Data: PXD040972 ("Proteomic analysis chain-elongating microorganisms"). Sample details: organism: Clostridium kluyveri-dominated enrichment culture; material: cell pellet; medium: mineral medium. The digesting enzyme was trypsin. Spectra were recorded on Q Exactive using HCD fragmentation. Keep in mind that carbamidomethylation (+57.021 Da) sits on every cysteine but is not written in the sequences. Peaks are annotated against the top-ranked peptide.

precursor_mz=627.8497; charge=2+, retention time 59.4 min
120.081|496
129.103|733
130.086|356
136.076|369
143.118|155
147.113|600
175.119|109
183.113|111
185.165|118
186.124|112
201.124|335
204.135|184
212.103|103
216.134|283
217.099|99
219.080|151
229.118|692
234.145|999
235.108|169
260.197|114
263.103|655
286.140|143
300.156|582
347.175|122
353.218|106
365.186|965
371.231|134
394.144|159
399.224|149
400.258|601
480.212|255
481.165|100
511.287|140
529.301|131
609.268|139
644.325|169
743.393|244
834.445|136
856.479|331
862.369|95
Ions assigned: y1-H2O at 129.103, y1-NH3 at 130.086, y1 at 147.113, y2-H2O at 186.124, a2 at 201.124, y2 at 204.135, b2 at 229.118, DAV internal at 286.140, b3 at 300.156, a4 at 371.231, b4 at 399.224, y4 at 400.258, y5-H2O at 511.287, y5 at 529.301, y6 at 644.325, y7 at 743.393, y8 at 856.479
Possible identities: {"IDAVIVDEPVGK": "99%"}
Modified residues: none
Calculated monoisotopic mass: 1253.6867 Da
Mass error: -1.5 ppm
Explained intensity: 48%
Bonds covered: 9 of 11
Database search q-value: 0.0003